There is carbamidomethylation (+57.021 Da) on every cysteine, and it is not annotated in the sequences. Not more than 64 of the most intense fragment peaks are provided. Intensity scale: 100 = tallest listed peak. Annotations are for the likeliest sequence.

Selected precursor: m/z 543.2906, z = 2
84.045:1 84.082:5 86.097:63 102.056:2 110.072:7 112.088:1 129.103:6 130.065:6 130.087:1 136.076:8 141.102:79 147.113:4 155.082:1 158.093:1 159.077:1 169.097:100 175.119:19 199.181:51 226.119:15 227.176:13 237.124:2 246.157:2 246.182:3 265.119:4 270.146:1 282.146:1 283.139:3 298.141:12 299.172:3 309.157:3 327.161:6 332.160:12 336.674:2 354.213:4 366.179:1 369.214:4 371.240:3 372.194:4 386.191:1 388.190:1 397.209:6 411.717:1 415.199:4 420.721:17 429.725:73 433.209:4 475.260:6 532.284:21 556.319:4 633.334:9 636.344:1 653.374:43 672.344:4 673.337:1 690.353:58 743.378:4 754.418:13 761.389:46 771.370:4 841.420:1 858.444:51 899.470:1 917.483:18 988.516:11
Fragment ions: 169.097 = b2, 141.102 = a2, 653.374 = y6, 175.119 = y1, 917.483 = y8, 754.418 = y7, 332.160 = b3, 988.516 = y9, 136.076 = Y immonium, 433.209 = b4, 354.213 = y3-NH3, 415.199 = b4-H2O, 556.319 = y5, 371.240 = y3, 283.139 = int PGQ, 636.344 = y6-NH3, 84.045 = Q-NH3 immonium, 158.093 = y1-NH3, 112.088 = R-NH3 immonium, 899.470 = y8-H2O, 270.146 = y5-NH3++
Top hit: PAYTPGQPVR
Certainty: near certain
Mods: none; Theoretical neutral mass: 1084.5665 Da; Cleavages seen: 7 of 9; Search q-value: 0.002; Protein: NLP/P60 protein (Pden_2708, A1B5J8); Protein positions: 27-36; Taxon: Paracoccus denitrificans; Order not shown by the fragments: G6-Q7, P8-V9

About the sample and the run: The sample analysed here came from Paracoccus denitrificans PD1222. The study asks how marine Proteobacteria assimilate glyoxylate derived from glycolate, and proposes the β-hydroxyaspartate cycle. The proteome of Paracoccus denitrificans grown on glycolate was compared with growth on succinate, with four replicate cultures per carbon source. Recorded for this sample: strain: PD1222; material: cells; time: mid-exponential phase; extract: SDS lysate, tryptic peptides (SP3). Peptides were generated by digestion with trypsin. Instrument used: Q Exactive.